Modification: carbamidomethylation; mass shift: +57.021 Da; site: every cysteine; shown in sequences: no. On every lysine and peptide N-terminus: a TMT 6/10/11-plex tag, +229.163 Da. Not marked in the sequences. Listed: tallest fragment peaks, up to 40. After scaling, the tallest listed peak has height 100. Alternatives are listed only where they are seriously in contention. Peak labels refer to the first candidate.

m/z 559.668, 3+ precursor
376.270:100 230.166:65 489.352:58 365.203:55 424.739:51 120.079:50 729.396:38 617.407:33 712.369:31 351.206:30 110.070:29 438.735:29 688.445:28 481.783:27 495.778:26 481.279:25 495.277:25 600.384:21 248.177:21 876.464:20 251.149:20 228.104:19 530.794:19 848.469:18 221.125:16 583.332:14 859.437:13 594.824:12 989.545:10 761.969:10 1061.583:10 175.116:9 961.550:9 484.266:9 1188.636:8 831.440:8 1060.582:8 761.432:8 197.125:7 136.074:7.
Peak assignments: 376.27 = y1 +K, 489.35 = y2 +L, 617.41 = y3 +Q, 688.45 = y4 +A, 251.15 = b2++ +RD, 729.40 = b4 +VE, 365.20 = b4++, 876.46 = b5 +F, 438.74 = b5++, 989.55 = b6 +L, 495.28 = b6++, 1060.58 = b7 +A, 530.79 = b7++, 1188.64 = b8 +Q, 594.82 = b8++, 600.38 = y3-NH3, 484.27 = b2-NH3, 583.33 = b3-NH3, 712.37 = b4-NH3, 859.44 = b5-NH3, 848.47 = a5, 961.55 = a6, 120.08 = Imm-F, 230.17 = whole tag, 495.78 = b6++ 13C, 1061.58 = b7 13C
Peptide: RDVEFLAQLK - near certain
Theoretical neutral mass: 1676.0027 Da | Bonds covered: 7 of 9 | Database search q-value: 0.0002 | Protein: Phosphatidylinositol 5-phosphate 4-kinase type-2 beta (Pip4k2b, Q80XI4) | Protein positions: 266-275 | Taxon: Mus musculus

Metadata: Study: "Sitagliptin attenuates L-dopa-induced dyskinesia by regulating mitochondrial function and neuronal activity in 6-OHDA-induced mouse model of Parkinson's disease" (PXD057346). Taxon: Mus musculus. Experimental condition: run type: fraction series; material: striatum; mixed conditions: vehicle + L-dopa and sitagliptin + L-dopa; fraction: fraction 09. Proteins were cut into peptides with trypsin. The fragmentation method was HCD, and the measurements were made on Orbitrap Exploris 240.